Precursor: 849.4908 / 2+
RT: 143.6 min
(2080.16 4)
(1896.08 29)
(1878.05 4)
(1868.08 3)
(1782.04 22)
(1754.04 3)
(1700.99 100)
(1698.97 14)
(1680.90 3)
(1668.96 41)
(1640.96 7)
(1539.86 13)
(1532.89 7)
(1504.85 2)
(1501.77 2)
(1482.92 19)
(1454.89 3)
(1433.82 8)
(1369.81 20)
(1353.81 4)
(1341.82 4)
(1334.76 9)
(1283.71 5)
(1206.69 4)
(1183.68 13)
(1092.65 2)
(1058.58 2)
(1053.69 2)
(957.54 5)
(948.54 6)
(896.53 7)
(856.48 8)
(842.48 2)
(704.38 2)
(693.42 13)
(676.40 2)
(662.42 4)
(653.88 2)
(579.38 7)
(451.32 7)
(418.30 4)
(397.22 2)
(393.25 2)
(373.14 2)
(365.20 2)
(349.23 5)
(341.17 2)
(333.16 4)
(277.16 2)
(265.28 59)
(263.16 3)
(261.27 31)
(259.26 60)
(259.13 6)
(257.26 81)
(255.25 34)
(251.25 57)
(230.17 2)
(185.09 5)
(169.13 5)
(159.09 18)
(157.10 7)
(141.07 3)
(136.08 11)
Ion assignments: [(418.30, "b1 +(tmtpro)-L"), (662.42, "b3 +MI"), (896.53, "b5 +PH"), (1092.65, "b7 +PV"), (1206.69, "b8 +N"), (1334.76, "b9 +Q"), (1433.82, "b10 +V"), (1532.89, "b11 +V")]
First choice: (tmtpro)-LMIPHPVNQVVF
Reliability: more likely than not, 75%
Close rivals: something else, less likely, 25%

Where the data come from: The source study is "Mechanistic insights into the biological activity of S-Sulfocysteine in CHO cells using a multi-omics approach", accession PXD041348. Organism(s): Cricetulus griseus. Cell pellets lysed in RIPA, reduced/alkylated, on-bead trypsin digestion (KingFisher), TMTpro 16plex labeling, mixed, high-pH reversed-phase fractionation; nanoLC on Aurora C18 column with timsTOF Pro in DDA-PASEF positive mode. Experimental condition: run type: fraction series; strain: CHO-K1 GS; material: cells; extract: tryptic peptides, high pH reversed-phase fraction; fraction: fraction 4. Peptides were generated by digestion with trypsin. The peptides were measured on timsTOF Pro.